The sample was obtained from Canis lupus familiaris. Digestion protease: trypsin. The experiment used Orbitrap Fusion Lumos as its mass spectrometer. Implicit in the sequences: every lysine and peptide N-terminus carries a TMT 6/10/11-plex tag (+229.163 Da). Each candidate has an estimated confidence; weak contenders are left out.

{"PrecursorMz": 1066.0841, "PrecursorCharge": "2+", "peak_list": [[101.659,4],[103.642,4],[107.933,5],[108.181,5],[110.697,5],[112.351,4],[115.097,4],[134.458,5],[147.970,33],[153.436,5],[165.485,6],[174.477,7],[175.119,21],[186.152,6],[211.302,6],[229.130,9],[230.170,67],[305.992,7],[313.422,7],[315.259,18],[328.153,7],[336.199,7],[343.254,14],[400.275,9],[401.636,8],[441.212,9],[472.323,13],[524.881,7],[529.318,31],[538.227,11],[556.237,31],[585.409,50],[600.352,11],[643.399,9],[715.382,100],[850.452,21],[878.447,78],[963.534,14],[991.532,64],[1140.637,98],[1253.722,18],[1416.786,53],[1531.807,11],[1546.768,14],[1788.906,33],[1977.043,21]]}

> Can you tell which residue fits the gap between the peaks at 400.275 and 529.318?
The observed gap, 129.043, agrees with the residue mass of glutamate (E), 129.043.

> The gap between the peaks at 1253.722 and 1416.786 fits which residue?
Difference 163.064, in line with tyrosine (Y) (residue mass 163.063).

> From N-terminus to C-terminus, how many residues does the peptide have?
17 residues in total.

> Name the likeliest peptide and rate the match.
LGEADYIPSQQDILLAR (99%)

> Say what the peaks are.
175.12 is y1, 229.13 is y2-NH3, 230.17 is intact tag, 315.26 is a1, 343.25 is b1, 400.28 is b2, 441.21 is internal PSQQ, 472.32 is y4, 529.32 is b3, 556.24 is internal PSQQD, 585.41 is y5, 600.35 is b4, 715.38 is b5, 850.45 is a6, 878.45 is b6, 963.53 is a7, 991.53 is b7, 1140.64 is y10, 1253.72 is y11, 1416.79 is y12, 1531.81 is y13, 1546.77 is b12, 1788.91 is y16

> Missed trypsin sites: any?
None were missed.